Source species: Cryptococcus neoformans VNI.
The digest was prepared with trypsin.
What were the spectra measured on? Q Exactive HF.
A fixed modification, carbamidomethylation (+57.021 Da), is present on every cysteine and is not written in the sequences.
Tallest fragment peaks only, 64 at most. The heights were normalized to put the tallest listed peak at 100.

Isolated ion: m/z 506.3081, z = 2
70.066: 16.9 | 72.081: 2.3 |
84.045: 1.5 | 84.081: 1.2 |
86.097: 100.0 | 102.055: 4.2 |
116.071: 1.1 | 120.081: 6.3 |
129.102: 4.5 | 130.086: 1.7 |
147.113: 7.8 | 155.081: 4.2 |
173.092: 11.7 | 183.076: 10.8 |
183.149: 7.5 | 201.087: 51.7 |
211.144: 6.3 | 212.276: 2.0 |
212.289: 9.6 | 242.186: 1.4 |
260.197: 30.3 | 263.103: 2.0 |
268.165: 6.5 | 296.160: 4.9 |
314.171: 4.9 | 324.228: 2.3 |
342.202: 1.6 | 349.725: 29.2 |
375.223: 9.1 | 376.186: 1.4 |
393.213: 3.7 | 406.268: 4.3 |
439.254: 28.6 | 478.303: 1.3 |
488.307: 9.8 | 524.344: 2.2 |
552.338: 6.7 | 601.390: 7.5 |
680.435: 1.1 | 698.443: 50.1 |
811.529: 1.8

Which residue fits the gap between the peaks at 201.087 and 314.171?
Here the gap is 113.084, a match for leucine or isoleucine (L/I) with its residue mass of 113.084.

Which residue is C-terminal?
Lysine, K.

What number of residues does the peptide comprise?
9 residues in total.

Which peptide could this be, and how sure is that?
EALPLLDIK
Assignment confidence: 0.99

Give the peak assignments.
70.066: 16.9 [P immonium] | 72.081: 2.3 [unknown] |
84.045: 1.5 [E-H2O immonium] | 84.081: 1.2 [K-NH3 immonium] |
86.097: 100.0 [L/I immonium] | 102.055: 4.2 [a1] |
116.071: 1.1 [unknown] | 120.081: 6.3 [unknown] |
129.102: 4.5 [y1-H2O] | 130.086: 1.7 [y1-NH3] |
147.113: 7.8 [y1] | 155.081: 4.2 [unknown] |
173.092: 11.7 [a2] | 183.076: 10.8 [b2-H2O] |
183.149: 7.5 [internal LP-CO] | 201.087: 51.7 [b2] |
211.144: 6.3 [internal LP] | 212.276: 2.0 [unknown] |
212.289: 9.6 [unknown] | 242.186: 1.4 [y2-H2O] |
260.197: 30.3 [y2] | 263.103: 2.0 [unknown] |
268.165: 6.5 [unknown] | 296.160: 4.9 [b3-H2O] |
314.171: 4.9 [b3] | 324.228: 2.3 [internal LPL] |
342.202: 1.6 [internal LLD] | 349.725: 29.2 [y6++] |
375.223: 9.1 [y3] | 376.186: 1.4 [unknown] |
393.213: 3.7 [b4-H2O] | 406.268: 4.3 [y7++] |
439.254: 28.6 [internal PLLD] | 478.303: 1.3 [unknown] |
488.307: 9.8 [y4] | 524.344: 2.2 [unknown] |
552.338: 6.7 [internal PLLDI] | 601.390: 7.5 [y5] |
680.435: 1.1 [y6-H2O] | 698.443: 50.1 [y6] |
811.529: 1.8 [y7]

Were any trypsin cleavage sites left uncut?
No missed cleavages.

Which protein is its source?
Fatty acid synthase subunit alpha, fungi type (CNAG_02100, J9VSX5), residues 1004 to 1012.

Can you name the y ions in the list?
y1, y2, y3, y4, y5, y6 and y7.

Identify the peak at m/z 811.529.
m/z 811.529 is due to y7, that is, the last 7 residues (LPLLDIK), charge 1+.